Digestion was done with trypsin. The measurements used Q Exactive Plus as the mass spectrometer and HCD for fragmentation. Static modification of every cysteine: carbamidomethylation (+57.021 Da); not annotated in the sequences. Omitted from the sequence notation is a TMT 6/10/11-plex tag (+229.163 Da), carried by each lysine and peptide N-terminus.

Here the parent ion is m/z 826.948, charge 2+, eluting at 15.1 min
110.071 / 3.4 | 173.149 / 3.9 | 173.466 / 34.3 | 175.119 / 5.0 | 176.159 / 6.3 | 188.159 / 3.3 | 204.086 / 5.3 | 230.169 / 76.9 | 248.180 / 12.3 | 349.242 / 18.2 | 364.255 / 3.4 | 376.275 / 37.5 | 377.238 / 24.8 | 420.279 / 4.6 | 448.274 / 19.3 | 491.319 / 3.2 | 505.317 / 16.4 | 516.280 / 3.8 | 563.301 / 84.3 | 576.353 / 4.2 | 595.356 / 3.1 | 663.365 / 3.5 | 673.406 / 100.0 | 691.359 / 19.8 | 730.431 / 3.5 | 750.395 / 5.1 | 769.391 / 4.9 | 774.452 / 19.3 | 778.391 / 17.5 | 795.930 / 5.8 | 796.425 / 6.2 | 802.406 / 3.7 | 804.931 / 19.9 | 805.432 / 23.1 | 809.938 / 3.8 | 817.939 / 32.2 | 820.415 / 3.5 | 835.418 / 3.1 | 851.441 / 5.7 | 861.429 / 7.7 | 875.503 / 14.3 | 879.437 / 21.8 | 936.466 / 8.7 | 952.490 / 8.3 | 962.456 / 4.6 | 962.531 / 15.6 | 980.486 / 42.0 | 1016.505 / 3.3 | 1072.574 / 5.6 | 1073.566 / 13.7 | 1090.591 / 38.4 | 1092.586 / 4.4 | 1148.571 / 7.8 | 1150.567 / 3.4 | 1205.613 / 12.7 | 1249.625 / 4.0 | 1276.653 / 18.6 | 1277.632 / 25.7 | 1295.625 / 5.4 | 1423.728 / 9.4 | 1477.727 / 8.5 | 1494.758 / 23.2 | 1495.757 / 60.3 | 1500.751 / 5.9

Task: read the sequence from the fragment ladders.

The precursor's neutral mass is 1651.881 Da, given m/z 826.948 and charge 2+.

y ladder, read from the C-terminal end, beginning with water plus a proton (19.018):
y1 376.275: +357.257 = K(+229.16)
y2 505.317: +129.042 = E
y3 576.353: +71.036 = A
y4 673.406: +97.053 = P
y5 774.452: +101.046 = T
y6 875.503: +101.051 = T
y7 962.531: +87.028 = S
y8 1090.591: +128.060 = Q
y9 1205.613: +115.022 = D
y10 1276.653: +71.040 = A
Between the last y ion and the whole peptide (MH+): 376.24 = F with the terminal +229.16

Beginning at a proton (1.007), read the b ions from the N-terminus:
b1 377.238: +376.231 = F with the terminal +229.16
b2 448.274: +71.036 = A
b3 563.301: +115.027 = D
b4 691.359: +128.058 = Q
b5 778.391: +87.032 = S
b6 879.437: +101.046 = T
b7 980.486: +101.049 = T
b9 1148.571: +168.085 = a gap that fits A + P (order open)
How far from the last b ion to MH+ minus water? 486.31 = a gap that fits E + K(+229.16) (order open)

The matching sequence is FADQSTTPAEK, which has a calculated mass of 1651.882 Da.

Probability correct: 0.99
Explained peaks: 376.275 -> y1, 505.317 -> y2, 576.353 -> y3, 673.406 -> y4, 774.452 -> y5, 875.503 -> y6, 962.531 -> y7, 1090.591 -> y8, 1205.613 -> y9, 1276.653 -> y10, 377.238 -> b1, 448.274 -> b2, 563.301 -> b3, 691.359 -> b4, 778.391 -> b5, 879.437 -> b6, 980.486 -> b7, 1148.571 -> b9, 1072.574 -> y8-H2O, 1073.566 -> y8-NH3, 861.429 -> b6-H2O, 349.242 -> a1, 420.279 -> a2, 663.365 -> a4, 750.395 -> a5, 851.441 -> a6, 952.490 -> a7, 817.939 -> precursor-H2O++, 230.169 -> whole tag